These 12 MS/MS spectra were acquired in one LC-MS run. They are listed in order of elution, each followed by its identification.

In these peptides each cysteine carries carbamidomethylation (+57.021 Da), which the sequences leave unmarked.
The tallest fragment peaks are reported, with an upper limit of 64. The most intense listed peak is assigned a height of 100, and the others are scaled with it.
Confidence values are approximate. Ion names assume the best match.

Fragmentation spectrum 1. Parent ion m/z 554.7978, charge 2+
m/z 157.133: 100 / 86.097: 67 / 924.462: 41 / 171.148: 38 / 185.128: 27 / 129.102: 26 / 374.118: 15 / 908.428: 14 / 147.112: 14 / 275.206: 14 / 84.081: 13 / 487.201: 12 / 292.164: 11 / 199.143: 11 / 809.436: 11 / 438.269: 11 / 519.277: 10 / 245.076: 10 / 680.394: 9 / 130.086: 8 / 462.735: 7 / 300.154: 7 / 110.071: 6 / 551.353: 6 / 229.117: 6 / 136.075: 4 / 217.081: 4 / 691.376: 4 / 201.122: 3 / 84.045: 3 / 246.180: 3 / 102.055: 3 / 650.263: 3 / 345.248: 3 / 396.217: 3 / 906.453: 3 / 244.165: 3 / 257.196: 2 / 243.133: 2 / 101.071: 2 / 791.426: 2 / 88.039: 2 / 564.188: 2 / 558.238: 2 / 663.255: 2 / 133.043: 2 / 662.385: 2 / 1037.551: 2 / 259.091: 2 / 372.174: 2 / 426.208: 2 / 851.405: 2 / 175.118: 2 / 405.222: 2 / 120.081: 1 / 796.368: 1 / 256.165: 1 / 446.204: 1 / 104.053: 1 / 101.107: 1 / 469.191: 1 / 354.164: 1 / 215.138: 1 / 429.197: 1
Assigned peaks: 157.133 a2, 86.097 imm. L/I, 924.462 y7, 185.128 b2, 129.102 y1-H2O, 374.118 internal DEE, 147.112 y1, 275.206 y2, 84.081 imm. K-NH3, 487.201 internal LDEE, 292.164 internal YK, 809.436 y6, 438.269 y3, 519.277 y8++, 245.076 internal DE, 680.394 y5, 130.086 y1-NH3, 462.735 y7++, 300.154 b3, 551.353 y4, 229.117 internal LD, 136.075 imm. Y, 217.081 internal DE-CO, 201.122 internal LD-CO, 84.045 imm. E-H2O, 102.055 imm. E, 396.217 y6-H2O++, 906.453 y7-H2O, 257.196 y2-H2O, 243.133 internal EL, 791.426 y6-H2O, 88.039 imm. D, 558.238 b5, 662.385 y5-H2O, 1037.551 y8, 259.091 internal EE, 372.174 internal EEL, 405.222 y6++, 101.107 imm. K, 354.164 internal EEL-H2O, 215.138 internal EL-CO, 429.197 b4
Suggested sequence: ALDEELYKK
Match confidence: near certain, 99%
Theoretical neutral mass: 1107.5812 Da
Source protein: glutamine--fructose-6-phosphate transaminase (isomerizing) (GFPT2, A0A671WGV0)
Observed mass: 1107.581 Da
Order taken from the database: none

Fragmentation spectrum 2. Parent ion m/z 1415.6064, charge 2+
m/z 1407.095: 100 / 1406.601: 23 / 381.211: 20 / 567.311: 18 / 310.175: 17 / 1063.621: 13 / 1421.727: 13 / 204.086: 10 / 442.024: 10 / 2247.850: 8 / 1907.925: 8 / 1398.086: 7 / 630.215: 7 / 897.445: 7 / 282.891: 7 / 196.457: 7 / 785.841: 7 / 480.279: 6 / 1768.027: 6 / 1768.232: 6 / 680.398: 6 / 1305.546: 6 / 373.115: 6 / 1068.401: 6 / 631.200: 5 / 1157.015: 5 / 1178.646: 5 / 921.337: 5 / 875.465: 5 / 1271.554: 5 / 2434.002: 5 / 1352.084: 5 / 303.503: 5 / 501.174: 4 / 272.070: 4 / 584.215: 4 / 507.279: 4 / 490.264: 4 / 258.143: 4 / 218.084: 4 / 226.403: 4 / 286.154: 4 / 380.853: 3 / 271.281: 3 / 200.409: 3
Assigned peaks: 1407.095 precursor-NH3++, 1406.601 precursor-H2O++, 381.211 y3, 567.311 y5, 310.175 y2, 1063.621 y9, 1421.727 y12, 1907.925 y16, 630.215 b5-H2O, 480.279 y4, 680.398 y6, 373.115 b3-NH3, 631.200 b5-NH3, 1178.646 y10, 1271.554 y21++, 501.174 b4-H2O, 272.070 b2-NH3, 258.143 internal SVA
Suggested sequence: QCTEECDEELDNEDRNLLSVAYK
Match confidence: very likely, 90%
Theoretical neutral mass: 2829.2069 Da
Source protein: 14-3-3 domain-containing protein (ywhaz, A0A671TNW1)
Observed mass: 2829.198 Da
Order taken from the database: Q1-C2, T3-D7, E8-D11, N12-E13, R15-L17, Y22-K23

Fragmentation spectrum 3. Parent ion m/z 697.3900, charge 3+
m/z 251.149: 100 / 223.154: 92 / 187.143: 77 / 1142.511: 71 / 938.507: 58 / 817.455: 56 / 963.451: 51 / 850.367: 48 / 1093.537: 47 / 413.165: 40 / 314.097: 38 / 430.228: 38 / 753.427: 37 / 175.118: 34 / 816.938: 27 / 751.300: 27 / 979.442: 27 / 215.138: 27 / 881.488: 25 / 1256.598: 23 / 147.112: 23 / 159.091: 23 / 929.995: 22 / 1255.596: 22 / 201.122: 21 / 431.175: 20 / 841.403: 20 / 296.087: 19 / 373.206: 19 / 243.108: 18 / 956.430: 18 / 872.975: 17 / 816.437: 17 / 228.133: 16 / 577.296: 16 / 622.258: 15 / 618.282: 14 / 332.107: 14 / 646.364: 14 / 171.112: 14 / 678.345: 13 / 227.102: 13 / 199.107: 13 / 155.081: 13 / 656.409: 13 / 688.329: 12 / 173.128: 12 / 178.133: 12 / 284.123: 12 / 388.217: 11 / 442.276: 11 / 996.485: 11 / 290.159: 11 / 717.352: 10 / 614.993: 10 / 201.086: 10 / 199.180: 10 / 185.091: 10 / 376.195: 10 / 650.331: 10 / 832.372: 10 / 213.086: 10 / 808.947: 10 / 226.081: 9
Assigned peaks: 187.143 a2, 938.507 y16++, 817.455 y14++, 753.427 y13++, 175.118 y1, 215.138 b2, 881.488 y15++, 929.995 y16-NH3++, 872.975 y15-NH3++, 646.364 y11++, 656.409 y6, 442.276 y4, 808.947 y14-NH3++
Suggested sequence: TLNQQLTNHIRDTLPGLR
Match confidence: very likely, 90%
Theoretical neutral mass: 2089.1392 Da
Observed mass: 2089.148 Da
Order taken from the database: T1-L2, L6-T7, N8-D12, T13-L14, P15-L17

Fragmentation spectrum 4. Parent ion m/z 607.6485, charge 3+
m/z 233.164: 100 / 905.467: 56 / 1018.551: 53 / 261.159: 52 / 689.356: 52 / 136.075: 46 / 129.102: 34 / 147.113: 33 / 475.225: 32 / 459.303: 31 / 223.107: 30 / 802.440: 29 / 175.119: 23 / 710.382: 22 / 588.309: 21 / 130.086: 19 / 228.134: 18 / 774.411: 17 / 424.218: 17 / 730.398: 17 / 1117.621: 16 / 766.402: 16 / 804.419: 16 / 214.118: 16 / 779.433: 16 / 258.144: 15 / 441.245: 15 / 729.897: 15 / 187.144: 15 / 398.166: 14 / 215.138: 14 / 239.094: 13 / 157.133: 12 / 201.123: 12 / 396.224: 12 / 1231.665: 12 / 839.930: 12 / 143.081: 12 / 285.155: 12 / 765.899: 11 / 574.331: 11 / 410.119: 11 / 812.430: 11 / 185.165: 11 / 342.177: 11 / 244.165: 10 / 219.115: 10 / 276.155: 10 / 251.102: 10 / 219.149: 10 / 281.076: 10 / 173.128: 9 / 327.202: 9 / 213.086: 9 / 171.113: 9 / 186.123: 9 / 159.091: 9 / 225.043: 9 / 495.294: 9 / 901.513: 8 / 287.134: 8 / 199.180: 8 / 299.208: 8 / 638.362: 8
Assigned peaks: 136.075 imm. Y, 129.102 y1-H2O, 147.113 y1, 710.382 y12++, 588.309 y10-NH3++, 130.086 y1-NH3, 774.411 y13++, 766.402 y13-NH3++ isotope, 258.144 y2-H2O, 839.930 y14++, 143.081 b2, 765.899 y13-NH3++, 276.155 y2
Suggested sequence: AAMQNLNDRLAAYLEK
Match confidence: very likely, 90%
Theoretical neutral mass: 1819.9251 Da
Source protein: Keratin, type I cytoskeletal 13-like (LOC115575999, A0A671WD04)
Observed mass: 1819.924 Da
Order taken from the database: N5-L14

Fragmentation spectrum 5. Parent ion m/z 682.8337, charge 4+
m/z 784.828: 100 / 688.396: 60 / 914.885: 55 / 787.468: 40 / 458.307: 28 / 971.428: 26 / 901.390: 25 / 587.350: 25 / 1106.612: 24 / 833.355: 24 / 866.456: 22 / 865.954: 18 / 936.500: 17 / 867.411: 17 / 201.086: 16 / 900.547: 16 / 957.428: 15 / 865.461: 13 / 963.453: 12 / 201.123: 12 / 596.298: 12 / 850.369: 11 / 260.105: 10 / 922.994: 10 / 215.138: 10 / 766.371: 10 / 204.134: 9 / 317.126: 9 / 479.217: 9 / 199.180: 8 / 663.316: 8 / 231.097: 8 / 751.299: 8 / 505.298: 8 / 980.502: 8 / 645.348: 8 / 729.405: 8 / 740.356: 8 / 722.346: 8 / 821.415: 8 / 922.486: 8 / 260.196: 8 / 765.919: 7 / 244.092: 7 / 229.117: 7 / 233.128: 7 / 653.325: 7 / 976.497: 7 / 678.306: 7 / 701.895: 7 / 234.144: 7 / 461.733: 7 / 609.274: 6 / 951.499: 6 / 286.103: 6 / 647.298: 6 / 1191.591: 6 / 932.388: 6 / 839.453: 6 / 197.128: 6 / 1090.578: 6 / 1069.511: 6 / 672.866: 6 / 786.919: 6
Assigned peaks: 784.828 b13++, 688.396 y6, 914.885 b15++, 787.468 y7, 458.307 y4, 971.428 b16++, 587.350 y5, 833.355 b14++, 201.086 internal EA, 900.547 y8, 201.123 internal VT, 231.097 internal TE, 751.299 b6-NH3, 647.298 b11++
Suggested sequence: GYFEDRRPSANCDPYIVTEALVR
Match confidence: very likely, 90%
Theoretical neutral mass: 2727.3075 Da
Source protein: Glutamine synthetase (GLUL, A0A671V013)
Observed mass: 2727.306 Da
Order taken from the database: G1-N11, C12-D13, A20-R23

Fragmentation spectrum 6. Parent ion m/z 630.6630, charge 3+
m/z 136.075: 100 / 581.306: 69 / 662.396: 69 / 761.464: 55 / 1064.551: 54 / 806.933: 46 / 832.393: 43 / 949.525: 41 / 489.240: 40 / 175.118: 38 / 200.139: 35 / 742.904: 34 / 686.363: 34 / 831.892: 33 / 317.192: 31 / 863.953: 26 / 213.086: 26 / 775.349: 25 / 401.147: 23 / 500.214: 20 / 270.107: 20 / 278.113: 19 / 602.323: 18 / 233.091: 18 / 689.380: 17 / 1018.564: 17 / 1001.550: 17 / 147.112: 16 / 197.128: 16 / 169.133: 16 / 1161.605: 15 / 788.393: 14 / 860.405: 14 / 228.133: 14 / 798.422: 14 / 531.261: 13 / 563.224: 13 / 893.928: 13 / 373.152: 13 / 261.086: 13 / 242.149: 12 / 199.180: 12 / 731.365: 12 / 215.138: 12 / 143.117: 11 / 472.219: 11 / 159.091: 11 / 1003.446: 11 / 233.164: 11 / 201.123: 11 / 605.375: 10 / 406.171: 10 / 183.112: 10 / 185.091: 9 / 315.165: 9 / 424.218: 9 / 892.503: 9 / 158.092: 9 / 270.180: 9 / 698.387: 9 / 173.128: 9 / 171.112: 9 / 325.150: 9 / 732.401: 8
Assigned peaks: 136.075 imm. Y, 806.933 y14++, 489.240 y5, 175.118 y1, 742.904 y13++, 686.363 y12++, 317.192 y3, 863.953 y15++, 278.113 b2, 602.323 y6, 860.405 y8, 798.422 y14-NH3++, 261.086 b2-NH3, 731.365 y7, 406.171 b3, 158.092 y1-NH3
Suggested sequence: YNQILRIEEELGDAAR
Match confidence: near certain, 99%
Theoretical neutral mass: 1888.9643 Da
Source protein: phosphopyruvate hydratase (eno1b, A0A671XLB5)
Observed mass: 1888.967 Da
Order taken from the database: L5-E8, G12-D13
Probably co-isolated: VPDGMVGFIIGR, 2+, precursor 630.84. Ions: 197.128 b2, 500.214 b5, 605.375 y5, 662.396 y6, 761.464 y7, 892.503 y8, 949.525 y9, 1064.551 y10, 1161.605 y11

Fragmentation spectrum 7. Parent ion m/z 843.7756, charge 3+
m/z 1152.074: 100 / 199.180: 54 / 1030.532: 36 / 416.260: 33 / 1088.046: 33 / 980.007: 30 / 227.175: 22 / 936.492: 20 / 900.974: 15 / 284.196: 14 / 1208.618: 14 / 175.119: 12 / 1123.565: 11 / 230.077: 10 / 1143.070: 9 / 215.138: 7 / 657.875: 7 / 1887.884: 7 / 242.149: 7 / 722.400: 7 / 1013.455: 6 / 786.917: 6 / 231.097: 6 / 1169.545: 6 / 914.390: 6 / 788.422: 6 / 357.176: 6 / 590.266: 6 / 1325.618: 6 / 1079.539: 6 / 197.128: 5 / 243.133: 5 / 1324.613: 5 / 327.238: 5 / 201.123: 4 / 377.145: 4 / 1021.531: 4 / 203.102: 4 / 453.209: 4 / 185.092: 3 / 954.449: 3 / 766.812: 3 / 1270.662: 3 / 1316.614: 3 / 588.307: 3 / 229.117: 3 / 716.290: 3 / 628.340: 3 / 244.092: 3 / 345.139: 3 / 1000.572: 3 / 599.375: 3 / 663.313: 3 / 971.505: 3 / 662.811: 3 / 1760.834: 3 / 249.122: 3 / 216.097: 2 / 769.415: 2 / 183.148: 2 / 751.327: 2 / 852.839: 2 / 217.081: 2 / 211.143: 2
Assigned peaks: 1152.074 y23++, 199.180 a2, 1030.532 y20++, 416.260 y4, 1088.046 y21++, 980.007 y19++, 227.175 b2, 936.492 y18++, 900.974 y17++, 284.196 b3, 1208.618 y24++, 175.119 y1, 1123.565 y22++, 230.077 internal GDG, 1143.070 y23-H2O++, 215.138 internal LE-CO, 657.875 y13++, 242.149 internal LGA, 722.400 y14++, 786.917 y15++, 231.097 internal ET, 788.422 y8, 357.176 internal LGAD, 1079.539 y21-NH3++, 243.133 internal LE, 201.123 internal LS, 1021.531 y20-H2O++, 203.102 internal ET-CO, 1316.614 b13, 588.307 y6, 229.117 internal DL, 244.092 internal GAD, 345.139 internal GADT, 1000.572 y10, 971.505 b19++, 217.081 internal DT
Suggested sequence: ILGADTSADLEETGRVLSIGDGIAR
Match confidence: near certain, 99%
Theoretical neutral mass: 2528.3082 Da
Observed mass: 2528.305 Da
Order taken from the database: D9-L10, G14-R15, V16-L17, S18-I19, G20-D21, G22-A24

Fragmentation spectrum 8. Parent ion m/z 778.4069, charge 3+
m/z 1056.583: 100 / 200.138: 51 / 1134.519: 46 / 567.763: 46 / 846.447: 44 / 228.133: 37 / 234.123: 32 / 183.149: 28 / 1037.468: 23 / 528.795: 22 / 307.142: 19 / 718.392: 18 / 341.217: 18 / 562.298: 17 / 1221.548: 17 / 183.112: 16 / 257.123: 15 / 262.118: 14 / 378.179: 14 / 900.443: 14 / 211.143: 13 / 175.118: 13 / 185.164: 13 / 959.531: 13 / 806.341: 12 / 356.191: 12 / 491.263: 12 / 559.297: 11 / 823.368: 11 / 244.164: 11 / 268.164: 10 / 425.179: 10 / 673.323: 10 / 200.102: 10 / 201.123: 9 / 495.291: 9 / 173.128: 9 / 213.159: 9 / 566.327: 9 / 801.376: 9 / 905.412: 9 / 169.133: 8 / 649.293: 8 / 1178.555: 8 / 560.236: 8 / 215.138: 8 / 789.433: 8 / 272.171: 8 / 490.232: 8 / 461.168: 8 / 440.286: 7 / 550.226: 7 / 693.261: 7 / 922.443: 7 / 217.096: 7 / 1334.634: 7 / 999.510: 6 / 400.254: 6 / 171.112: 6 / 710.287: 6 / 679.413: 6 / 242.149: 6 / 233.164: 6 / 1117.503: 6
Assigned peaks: 1056.583 y11, 846.447 y9, 234.123 a2, 528.795 y11++, 307.142 y2, 718.392 y7, 562.298 y5, 257.123 internal GAQ, 262.118 b2, 378.179 y3, 959.531 y10, 806.341 b8-NH3, 356.191 internal VGAQ, 491.263 y4, 823.368 b8, 268.164 internal PLG, 425.179 b3, 495.291 internal PLGAGV, 905.412 b9-NH3, 1178.555 b12, 789.433 y8, 693.261 b7-NH3, 922.443 b9, 710.287 b7, 242.149 internal LGA
Suggested sequence: NFYGGNGIVGAQVPLGAGVALACK
Match confidence: near certain, 99%
Theoretical neutral mass: 2332.1998 Da
Source protein: Pyruvate dehydrogenase E1 component subunit alpha (pdha1a, A0A671TQF2)
Observed mass: 2332.199 Da
Order taken from the database: N1-F2, G4-G7, G10-Q12, G18-V19, C23-K24
Probably co-isolated: NIIVMDDVVISPPYQVENCK, 3+, precursor 778.39. Ions: 228.133 b2, 341.217 b3, 440.286 b4, 550.226 y4, 649.293 y5, 801.376 b7, 900.443 b8, 999.510 b9, 1037.468 y8, 1134.519 y9, 1221.548 y10, 1334.634 y11

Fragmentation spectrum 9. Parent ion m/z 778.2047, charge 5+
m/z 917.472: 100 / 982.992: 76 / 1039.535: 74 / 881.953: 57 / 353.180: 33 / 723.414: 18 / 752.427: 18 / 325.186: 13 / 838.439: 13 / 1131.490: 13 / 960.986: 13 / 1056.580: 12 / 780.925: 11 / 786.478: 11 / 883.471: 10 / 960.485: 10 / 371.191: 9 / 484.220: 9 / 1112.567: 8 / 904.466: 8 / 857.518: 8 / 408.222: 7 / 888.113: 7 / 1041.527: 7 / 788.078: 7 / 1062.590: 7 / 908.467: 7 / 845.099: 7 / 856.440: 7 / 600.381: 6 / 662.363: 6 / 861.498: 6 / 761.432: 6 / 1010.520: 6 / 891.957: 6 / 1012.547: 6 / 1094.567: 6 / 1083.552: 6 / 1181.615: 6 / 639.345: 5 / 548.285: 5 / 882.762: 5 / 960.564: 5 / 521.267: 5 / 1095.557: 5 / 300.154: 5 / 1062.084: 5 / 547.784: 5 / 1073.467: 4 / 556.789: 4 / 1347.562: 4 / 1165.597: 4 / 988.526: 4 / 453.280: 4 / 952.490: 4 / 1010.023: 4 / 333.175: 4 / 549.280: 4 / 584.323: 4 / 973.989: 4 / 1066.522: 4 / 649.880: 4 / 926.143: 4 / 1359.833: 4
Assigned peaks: 752.427 b7, 325.186 internal PNL, 960.986 y19++ isotope, 883.471 b8, 960.485 y19++, 1112.567 b10, 904.466 y9, 888.113 b25+++, 1041.527 y10, 788.078 y23+++, 845.099 y25+++, 856.440 y17++, 1010.520 y20++ isotope, 891.957 y18++, 1094.567 b10-H2O, 1083.552 y21++, 1181.615 y23++, 639.345 b6, 548.285 b10-H2O++ isotope, 521.267 y10++, 300.154 b3, 547.784 b10-H2O++, 556.789 b10++, 1165.597 b22++, 453.280 internal IKPN, 1010.023 y20++, 333.175 y3
Suggested sequence: DAIKPNLMQTLEGNPVFVHAGPFANIAHGNSSILADK
Match confidence: very likely, 90%
Theoretical neutral mass: 3885.9836 Da
Source protein: C-1-tetrahydrofolate synthase, cytoplasmic (MTHFD1, A0A671XDP8)
Observed mass: 3885.987 Da
Order taken from the database: D1-I3, K4-N6, Q9-T10, L11-E12, G13-N14, P15-V16, G21-P22, F23-N25, I26-A27, G29-L34, A35-K37

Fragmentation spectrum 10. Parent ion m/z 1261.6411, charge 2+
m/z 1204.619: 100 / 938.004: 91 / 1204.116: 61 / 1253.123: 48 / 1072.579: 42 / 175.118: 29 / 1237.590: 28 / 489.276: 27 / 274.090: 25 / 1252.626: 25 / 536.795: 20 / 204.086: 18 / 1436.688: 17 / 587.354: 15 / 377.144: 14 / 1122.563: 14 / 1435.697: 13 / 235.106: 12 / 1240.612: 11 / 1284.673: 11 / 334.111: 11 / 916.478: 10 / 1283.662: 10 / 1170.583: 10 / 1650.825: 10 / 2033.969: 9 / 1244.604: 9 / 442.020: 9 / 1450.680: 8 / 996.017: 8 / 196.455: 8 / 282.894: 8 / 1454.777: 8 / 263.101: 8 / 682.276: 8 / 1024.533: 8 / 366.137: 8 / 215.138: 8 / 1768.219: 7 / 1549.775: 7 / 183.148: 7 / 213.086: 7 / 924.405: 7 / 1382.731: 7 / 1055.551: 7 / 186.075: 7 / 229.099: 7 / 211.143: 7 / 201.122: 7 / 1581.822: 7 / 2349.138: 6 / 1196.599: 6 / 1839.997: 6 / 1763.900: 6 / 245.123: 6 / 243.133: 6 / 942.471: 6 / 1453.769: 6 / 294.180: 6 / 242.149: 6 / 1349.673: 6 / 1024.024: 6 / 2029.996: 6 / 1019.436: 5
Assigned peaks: 1204.619 y21++ isotope, 938.004 y16++, 1204.116 y21++, 1253.123 precursor-NH3++, 1072.579 y9, 175.118 y1, 489.276 y4, 1252.626 precursor-H2O++, 377.144 b3, 235.106 a2, 1284.673 y11-NH3 isotope, 916.478 y8, 1283.662 y11-NH3, 1170.583 y10-NH3, 2033.969 b18, 1450.680 b13, 1454.777 y13-NH3 isotope, 263.101 b2, 1024.533 y18++ isotope, 924.405 b8, 1382.731 y12-NH3, 1055.551 y9-NH3, 201.122 internal IS, 1581.822 y14-NH3, 245.123 y2-NH3, 1453.769 y13-NH3, 242.149 internal IQ, 1024.024 y18++
Suggested sequence: DFNVGDYIQAVLDRNLAENISR
Match confidence: very likely, 90%
Theoretical neutral mass: 2521.2561 Da
Source protein: Alpha-1,4 glucan phosphorylase (PYGL, A0A671WE08)
Observed mass: 2521.268 Da
Order taken from the database: G5-D6, Y7-I8, Q9-D13, N15-E18, N19-S21

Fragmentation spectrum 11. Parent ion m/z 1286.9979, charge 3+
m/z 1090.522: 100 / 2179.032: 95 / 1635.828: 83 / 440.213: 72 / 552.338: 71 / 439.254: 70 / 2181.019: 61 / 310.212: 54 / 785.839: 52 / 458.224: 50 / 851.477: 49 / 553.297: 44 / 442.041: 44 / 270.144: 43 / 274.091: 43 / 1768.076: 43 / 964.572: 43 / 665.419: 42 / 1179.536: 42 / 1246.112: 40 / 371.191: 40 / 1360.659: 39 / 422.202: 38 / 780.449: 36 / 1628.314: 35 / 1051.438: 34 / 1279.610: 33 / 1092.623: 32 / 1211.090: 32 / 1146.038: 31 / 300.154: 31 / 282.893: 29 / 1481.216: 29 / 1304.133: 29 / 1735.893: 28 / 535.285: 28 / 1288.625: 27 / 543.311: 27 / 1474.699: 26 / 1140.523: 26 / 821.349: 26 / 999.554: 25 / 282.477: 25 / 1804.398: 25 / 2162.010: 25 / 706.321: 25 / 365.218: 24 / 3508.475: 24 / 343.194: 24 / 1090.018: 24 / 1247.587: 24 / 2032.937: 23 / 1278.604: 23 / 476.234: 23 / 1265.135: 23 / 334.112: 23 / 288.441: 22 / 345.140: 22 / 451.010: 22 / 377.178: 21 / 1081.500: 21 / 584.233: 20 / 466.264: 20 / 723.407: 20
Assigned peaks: 2179.032 y19, 1635.828 y29++, 552.338 internal PVLEL, 439.254 internal PVLE, 310.212 internal IPV, 458.224 b5-H2O, 270.144 b3-H2O, 665.419 internal PVLELI, 1179.536 y10, 1246.112 y22++, 371.191 b4-H2O, 1051.438 y9, 1279.610 y11 isotope, 300.154 internal IDA, 1481.216 y26++, 1735.893 y31++, 821.349 y7, 2162.010 y19-NH3, 706.321 y6, 1090.018 y19++, 1278.604 y11, 476.234 b5, 1081.500 y19-NH3++
Suggested sequence: SISTSIPVLELIDALQPNSVNFELVKTEDLSDEDK
Match confidence: very likely, 90%
Theoretical neutral mass: 3857.9674 Da
Source protein: Plastin-3 (LOC115568982, A0A671WPF7)
Observed mass: 3857.972 Da
Order taken from the database: S1-T4, P7-L9, E10-D13, A14-Q16, P17-L24, T27-E28, L30-K35

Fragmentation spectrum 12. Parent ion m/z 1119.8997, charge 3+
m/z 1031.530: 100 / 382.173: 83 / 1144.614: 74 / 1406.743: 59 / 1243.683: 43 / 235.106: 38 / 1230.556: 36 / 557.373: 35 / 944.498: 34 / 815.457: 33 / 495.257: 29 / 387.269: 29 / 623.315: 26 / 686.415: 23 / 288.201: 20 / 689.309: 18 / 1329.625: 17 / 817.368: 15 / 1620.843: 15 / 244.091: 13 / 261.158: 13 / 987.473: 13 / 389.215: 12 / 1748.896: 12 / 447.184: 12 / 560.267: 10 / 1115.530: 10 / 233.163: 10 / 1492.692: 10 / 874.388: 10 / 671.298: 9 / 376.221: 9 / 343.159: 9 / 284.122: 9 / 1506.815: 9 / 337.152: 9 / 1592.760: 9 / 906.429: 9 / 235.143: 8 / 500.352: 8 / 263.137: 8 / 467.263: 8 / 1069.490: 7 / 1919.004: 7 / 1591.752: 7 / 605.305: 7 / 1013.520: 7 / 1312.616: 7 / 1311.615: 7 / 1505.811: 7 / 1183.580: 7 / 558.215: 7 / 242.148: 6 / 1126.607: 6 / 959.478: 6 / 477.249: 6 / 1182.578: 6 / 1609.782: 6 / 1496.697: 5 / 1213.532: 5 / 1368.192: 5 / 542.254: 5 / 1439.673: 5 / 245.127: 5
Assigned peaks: 1031.530 y9, 382.173 b3, 1144.614 y10, 1406.743 y12, 1243.683 y11, 235.106 b2, 557.373 y5, 944.498 y8, 815.457 y7, 495.257 b4, 387.269 y3, 623.315 b5, 686.415 y6, 288.201 y2, 689.309 internal PGEYLE, 1620.843 y14, 244.091 internal QD, 261.158 internal FL, 389.215 internal FLQ, 1748.896 y15, 447.184 internal PGEY, 560.267 internal PGEYL, 233.163 internal FL-CO, 376.221 internal YVL, 343.159 internal QDV, 284.122 internal PGE, 1506.815 y13 isotope, 1592.760 b14-NH3, 906.429 b8, 235.143 internal VY-CO, 500.352 y4, 263.137 internal VY, 467.263 a4, 1069.490 b9, 1919.004 y17, 605.305 b5-H2O, 1013.520 y9-H2O, 1312.616 b11 isotope, 1311.615 b11, 1505.811 y13, 1183.580 b10 isotope, 242.148 internal LQ, 1126.607 y10-H2O, 477.249 b4-H2O, 1182.578 b10, 1609.782 b14, 1496.697 b13, 1368.192 y24++, 1439.673 b12
Suggested sequence: SFFLQPGEYLEQGIQDVYVLSEEEGLVLR
Match confidence: near certain, 99%
Theoretical neutral mass: 3356.6816 Da
Source protein: Major vault protein (MVP, A0A671WGR6)
Observed mass: 3356.677 Da
Order taken from the database: S1-F2, P6-E8, L28-R29

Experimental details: Organism(s): Sparus aurata. Recorded for this sample: material: skin mucus; treatment: hypoxia. Protease for the digest: trypsin. Acquisition was done on Q Exactive.